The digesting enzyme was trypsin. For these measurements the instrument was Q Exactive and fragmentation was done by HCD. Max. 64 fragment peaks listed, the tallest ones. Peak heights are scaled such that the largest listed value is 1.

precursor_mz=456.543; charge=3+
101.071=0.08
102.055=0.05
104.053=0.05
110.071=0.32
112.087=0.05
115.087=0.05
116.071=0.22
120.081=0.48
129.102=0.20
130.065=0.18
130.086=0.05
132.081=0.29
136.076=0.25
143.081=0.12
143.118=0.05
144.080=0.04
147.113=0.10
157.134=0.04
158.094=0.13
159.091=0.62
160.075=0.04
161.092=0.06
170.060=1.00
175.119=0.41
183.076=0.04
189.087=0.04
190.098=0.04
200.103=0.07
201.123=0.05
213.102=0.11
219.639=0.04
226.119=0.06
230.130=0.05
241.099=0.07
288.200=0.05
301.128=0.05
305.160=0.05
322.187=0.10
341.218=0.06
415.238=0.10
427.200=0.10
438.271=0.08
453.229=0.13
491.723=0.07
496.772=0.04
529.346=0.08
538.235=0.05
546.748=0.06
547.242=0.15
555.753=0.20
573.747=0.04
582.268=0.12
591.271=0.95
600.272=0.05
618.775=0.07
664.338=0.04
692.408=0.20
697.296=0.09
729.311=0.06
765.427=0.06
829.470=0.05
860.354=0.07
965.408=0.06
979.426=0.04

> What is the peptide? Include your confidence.
WAQERDEMFR
Confidence: almost certain, 99%

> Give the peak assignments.
591.271 = y9^2+, 159.091 = immonium W, 120.081 = immonium F, 175.119 = y1, 555.753 = y8^2+, 547.242 = y8-NH3^2+, 453.229 = y3, 158.094 = y1-NH3, 582.268 = y4, 322.187 = y2, 427.200 = y6^2+, 697.296 = y5, 101.071 = immonium Q, 491.723 = y7^2+, 200.103 = int(AQ), 965.408 = y7-NH3, 546.748 = y8-H2O^2+, 112.087 = immonium R-NH3, 305.160 = y2-NH3, 230.130 = a2, 104.053 = immonium M, 102.055 = immonium E

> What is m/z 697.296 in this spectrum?
m/z 697.296 represents y5, namely the last 5 residues (DEMFR), charge 1+.

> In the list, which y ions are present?
y1, y2, y3, y4, y5, y6, y7, y8 and y9.

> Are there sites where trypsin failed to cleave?
1 left uncut: after R5.